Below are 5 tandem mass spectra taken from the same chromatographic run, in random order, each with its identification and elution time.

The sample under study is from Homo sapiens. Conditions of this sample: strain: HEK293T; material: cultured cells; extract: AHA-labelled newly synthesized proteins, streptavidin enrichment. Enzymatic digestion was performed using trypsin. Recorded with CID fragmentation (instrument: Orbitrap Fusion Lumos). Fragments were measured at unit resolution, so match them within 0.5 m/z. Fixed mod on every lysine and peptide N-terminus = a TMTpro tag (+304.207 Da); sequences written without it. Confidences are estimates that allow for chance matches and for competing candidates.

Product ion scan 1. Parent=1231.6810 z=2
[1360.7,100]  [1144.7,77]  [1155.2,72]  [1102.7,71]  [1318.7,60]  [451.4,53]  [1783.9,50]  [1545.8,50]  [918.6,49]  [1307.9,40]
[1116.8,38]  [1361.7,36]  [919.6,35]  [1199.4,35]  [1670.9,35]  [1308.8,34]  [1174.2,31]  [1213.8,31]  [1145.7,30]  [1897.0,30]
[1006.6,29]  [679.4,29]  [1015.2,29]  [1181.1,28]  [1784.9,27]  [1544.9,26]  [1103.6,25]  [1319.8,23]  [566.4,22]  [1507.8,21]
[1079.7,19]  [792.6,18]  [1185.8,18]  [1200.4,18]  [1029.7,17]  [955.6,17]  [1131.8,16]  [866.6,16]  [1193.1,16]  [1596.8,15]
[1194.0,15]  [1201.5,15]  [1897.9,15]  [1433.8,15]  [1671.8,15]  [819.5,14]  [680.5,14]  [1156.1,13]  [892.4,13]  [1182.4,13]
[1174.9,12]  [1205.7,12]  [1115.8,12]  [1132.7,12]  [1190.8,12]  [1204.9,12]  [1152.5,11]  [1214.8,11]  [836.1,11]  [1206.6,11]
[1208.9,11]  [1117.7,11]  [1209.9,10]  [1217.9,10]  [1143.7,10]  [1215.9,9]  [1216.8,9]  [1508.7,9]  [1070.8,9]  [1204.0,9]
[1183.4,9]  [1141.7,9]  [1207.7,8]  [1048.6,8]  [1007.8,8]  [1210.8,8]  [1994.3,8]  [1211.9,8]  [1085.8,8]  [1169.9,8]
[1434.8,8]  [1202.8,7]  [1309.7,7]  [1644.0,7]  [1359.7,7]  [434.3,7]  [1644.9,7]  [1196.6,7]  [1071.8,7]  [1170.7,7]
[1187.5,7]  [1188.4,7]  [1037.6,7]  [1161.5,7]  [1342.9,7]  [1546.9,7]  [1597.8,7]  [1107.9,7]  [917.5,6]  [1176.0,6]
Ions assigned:
451.4	y1 +K
566.4	y2 +D
679.4	y3 +L
792.6	y4 +I
955.6	y5 +Y
1102.7	y6 +F
1318.7	y8 +TD
1433.8	y9 +D
1596.8	y10 +Y
1015.2	y11²⁺ +K
866.6	b2 +EK
1029.7	b3 +Y
1144.7	b4 +D
1360.7	b6 +TD
1507.8	b7 +F
1670.9	b8 +Y
836.1	b8²⁺
1783.9	b9 +I
892.4	b9²⁺
1897.0	b10 +L
680.5	y3 13C
1103.6	y6 13C
1145.7	b4 13C
1319.8	y8 13C
1361.7	b6 13C
1434.8	y9 13C
1508.7	b7 13C
1597.8	y10 13C
1671.8	b8 13C
1784.9	b9 13C
1897.9	b10 13C
Peptide candidates:
  EKYDTDFYILDK: 99%
RT (min): 54.6

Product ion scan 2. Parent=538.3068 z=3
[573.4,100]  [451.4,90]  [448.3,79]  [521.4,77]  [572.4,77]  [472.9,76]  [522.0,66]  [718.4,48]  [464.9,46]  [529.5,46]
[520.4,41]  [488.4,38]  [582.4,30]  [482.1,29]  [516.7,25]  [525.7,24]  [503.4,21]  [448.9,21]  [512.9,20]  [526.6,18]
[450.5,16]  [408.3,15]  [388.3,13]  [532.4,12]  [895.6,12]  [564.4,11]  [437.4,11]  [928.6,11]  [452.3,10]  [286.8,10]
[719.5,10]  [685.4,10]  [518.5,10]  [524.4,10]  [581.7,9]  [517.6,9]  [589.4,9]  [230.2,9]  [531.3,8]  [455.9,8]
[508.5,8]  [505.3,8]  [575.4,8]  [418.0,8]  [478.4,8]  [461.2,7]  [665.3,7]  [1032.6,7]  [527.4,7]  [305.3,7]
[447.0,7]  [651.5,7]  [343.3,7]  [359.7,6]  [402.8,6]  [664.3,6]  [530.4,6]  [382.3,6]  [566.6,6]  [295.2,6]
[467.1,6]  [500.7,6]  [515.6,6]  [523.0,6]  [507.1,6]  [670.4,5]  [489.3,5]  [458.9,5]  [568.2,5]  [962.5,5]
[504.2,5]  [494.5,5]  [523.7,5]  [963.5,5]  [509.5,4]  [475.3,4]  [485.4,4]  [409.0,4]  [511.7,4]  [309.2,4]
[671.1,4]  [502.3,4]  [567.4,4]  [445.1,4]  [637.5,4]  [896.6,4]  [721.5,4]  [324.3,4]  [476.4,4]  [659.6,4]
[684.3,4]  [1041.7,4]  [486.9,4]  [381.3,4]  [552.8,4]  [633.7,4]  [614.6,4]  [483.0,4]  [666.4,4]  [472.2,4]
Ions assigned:
475.3	y3 +WNR
572.4	y4 +P
286.8	y4²⁺
685.4	y5 +L
895.6	y7 +PL
448.3	y7²⁺
461.2	b2 +GV
518.5	b3 +G
589.4	b4 +A
718.4	b5 +E
408.3	b6²⁺ +P
928.6	b7 +L
464.9	b7²⁺
1041.7	b8 +L
521.4	b8²⁺
455.9	b7-H2O²⁺
532.4	precursor-H2O³⁺
719.5	b5 13C
896.6	y7 13C
Peptide candidates:
  GVGAEPLLPWNR: 99%
RT (min): 46.5

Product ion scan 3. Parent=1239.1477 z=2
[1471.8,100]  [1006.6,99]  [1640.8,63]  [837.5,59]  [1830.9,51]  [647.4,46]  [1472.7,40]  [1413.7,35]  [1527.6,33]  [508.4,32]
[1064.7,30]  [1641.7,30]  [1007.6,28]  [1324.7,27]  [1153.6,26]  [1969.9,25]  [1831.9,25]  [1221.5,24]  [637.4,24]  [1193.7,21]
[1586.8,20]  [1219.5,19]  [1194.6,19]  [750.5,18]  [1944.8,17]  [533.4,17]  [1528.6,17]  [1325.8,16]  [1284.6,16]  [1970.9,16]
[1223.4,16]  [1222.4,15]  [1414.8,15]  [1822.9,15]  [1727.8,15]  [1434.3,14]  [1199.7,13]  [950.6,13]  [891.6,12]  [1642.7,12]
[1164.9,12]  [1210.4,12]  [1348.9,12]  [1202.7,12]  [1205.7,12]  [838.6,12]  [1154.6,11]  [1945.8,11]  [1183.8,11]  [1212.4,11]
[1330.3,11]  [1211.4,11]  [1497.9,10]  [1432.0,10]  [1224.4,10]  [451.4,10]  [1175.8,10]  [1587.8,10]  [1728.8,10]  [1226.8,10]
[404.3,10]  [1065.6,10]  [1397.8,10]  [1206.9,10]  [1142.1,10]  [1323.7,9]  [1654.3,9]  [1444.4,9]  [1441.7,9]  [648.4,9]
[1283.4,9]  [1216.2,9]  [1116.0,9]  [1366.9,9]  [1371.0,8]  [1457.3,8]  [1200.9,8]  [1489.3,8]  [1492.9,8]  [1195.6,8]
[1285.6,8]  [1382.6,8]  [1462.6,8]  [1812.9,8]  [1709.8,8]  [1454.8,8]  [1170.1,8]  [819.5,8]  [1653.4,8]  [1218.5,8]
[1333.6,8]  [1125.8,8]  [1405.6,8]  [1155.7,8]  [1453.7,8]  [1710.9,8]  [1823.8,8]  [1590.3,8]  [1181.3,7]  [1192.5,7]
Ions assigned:
451.4	y1 +K
508.4	y2 +G
637.4	y3 +E
750.5	y4 +L
837.5	y5 +S
950.6	y6 +I
1064.7	y7 +N
1193.7	y8 +E
1324.7	y9 +M
1471.8	y10 +F
1586.8	y11 +D
1830.9	y13 +PF
1944.8	y14 +N
404.3	b1 +V
533.4	b2 +E
647.4	b3 +N
891.6	b5 +PF
1006.6	b6 +D
1153.6	b7 +F
1284.6	b8 +M
1413.7	b9 +E
1527.6	b10 +N
1640.8	b11 +I
1727.8	b12 +S
1969.9	b14 +LE
819.5	y5-H2O
1453.7	y10-H2O
1709.8	b12-H2O
1822.9	b13-H2O
1812.9	y13-H2O or a13
648.4	b3 13C
838.6	y5 13C
1007.6	b6 13C
1065.6	y7 13C
1154.6	b7 13C
1194.6	y8 13C
1285.6	b8 13C
1325.8	y9 13C
1414.8	b9 13C
1472.7	y10 13C
1528.6	b10 13C
1587.8	y11 13C
1641.7	b11 13C
1728.8	b12 13C
1831.9	y13 13C
1945.8	y14 13C
1970.9	b14 13C
Peptide candidates:
  VENPFDFMENISLEGK: 99%
RT (min): 137.8

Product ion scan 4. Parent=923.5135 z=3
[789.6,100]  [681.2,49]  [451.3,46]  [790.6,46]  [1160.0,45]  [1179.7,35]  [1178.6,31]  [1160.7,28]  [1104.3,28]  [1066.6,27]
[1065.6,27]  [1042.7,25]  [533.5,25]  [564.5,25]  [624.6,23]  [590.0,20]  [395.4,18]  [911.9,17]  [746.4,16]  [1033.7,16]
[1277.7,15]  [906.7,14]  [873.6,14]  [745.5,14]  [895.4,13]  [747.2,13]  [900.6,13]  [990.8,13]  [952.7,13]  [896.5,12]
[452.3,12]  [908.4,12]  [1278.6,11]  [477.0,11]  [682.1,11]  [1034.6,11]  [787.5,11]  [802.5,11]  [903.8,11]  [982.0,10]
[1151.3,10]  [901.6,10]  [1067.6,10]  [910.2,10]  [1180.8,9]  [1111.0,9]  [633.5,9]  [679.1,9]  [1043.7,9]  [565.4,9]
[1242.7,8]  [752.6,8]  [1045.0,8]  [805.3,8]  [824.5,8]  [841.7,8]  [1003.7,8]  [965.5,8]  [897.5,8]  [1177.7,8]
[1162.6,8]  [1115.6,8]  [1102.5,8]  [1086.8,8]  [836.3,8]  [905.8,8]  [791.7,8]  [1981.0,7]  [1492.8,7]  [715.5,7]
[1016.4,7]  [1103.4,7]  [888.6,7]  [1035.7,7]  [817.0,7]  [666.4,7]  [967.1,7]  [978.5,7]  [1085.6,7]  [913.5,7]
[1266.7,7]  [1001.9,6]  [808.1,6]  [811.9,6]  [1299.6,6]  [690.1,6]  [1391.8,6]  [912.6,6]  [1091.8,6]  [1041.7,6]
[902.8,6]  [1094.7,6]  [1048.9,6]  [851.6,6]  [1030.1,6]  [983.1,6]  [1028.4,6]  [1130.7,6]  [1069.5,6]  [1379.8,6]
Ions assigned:
451.3	y1 +K
564.5	y2 +L
789.6	y4 +PQ
395.4	y4²⁺
1033.7	y6 +DE
1162.6	y7 +E
1277.7	y8 +D
752.6	y10²⁺ +LL
1102.5	y18²⁺
666.4	b3 +M(+15.99)IT
824.5	b5 +SA
895.4	b6 +A
477.0	b7²⁺ +G
1065.6	b8 +I
533.5	b8²⁺
1178.6	b9 +I
590.0	b9²⁺
633.5	b10²⁺ +S
690.1	b11²⁺ +L
746.4	b12²⁺ +L
990.8	b16²⁺
1160.0	b19²⁺ +PQL
1160.7	b9-H2O
624.6	b10-H2O²⁺
681.2	b11-H2O²⁺
1030.1	b17-H2O²⁺
790.6	y4 13C
1034.6	y6 13C
1278.6	y8 13C
Peptide candidates:
  M(+15.99)ITSAAGIISLLDEDEPQLK: 99%
RT (min): 138.4

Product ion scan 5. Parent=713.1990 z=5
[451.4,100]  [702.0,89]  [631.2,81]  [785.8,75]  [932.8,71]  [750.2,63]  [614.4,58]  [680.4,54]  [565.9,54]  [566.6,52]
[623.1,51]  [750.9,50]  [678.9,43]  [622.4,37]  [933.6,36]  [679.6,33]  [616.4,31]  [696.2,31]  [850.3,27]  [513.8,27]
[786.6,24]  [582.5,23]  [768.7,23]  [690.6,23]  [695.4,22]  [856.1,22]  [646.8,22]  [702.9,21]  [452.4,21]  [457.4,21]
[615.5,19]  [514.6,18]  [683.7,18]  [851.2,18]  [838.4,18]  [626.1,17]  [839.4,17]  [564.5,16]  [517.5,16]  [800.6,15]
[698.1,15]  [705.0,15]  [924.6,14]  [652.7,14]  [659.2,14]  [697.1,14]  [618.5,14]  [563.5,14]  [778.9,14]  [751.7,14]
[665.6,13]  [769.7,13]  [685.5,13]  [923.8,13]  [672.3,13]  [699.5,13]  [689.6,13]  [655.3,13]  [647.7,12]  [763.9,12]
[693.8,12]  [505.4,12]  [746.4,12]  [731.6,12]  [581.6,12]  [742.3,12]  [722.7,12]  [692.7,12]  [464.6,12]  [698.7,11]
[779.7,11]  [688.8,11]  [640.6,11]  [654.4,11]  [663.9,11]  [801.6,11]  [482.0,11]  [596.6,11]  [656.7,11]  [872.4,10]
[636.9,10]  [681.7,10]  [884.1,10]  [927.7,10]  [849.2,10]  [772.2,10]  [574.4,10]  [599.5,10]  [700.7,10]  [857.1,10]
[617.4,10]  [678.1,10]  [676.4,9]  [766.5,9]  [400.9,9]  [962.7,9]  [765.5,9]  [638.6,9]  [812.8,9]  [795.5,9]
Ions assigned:
451.4	y1 +K
614.4	y2 +Y
932.8	y14²⁺
618.5	b3 +TVL
731.6	b4 +L
452.4	y1 13C
615.5	y2 13C
Peptide candidates:
  TVLLSLQALLAAAEPDDPQDAVVANQYK: 99%
RT (min): 160.7